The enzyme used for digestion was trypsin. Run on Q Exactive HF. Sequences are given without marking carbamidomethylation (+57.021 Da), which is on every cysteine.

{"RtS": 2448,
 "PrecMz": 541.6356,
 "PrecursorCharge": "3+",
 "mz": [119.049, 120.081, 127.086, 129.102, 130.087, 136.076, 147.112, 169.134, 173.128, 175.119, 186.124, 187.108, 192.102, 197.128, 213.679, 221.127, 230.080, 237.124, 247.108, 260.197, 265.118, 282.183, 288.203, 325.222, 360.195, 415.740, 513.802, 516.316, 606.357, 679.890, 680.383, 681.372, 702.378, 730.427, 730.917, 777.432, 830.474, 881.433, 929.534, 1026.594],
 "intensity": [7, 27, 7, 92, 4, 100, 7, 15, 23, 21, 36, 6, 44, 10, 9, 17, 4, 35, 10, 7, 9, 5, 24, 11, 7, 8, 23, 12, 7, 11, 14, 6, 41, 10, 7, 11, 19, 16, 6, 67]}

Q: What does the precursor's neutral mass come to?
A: It comes to 1621.885 Da, via (m/z − 1.00728) × 3.

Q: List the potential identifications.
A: YTFGKPVKGEVELR
ID confidence: 99%

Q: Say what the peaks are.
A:
136.076	imm(Y)
1026.594	y9
702.378	y6
186.124	int. GK
237.124	a2
120.081	imm(F)
288.203	y2
513.802	y9^2
175.119	y1
830.474	y7
169.134	int. PV-CO
516.316	y4
325.222	int. KPV
679.890	y12^2
197.128	int. PV
247.108	b2-H2O
265.118	b2
415.740	y7^2
606.357	y11^2
929.534	y8

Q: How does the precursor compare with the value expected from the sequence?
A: We calculate m/z 541.6349, so the error is +1.3 ppm.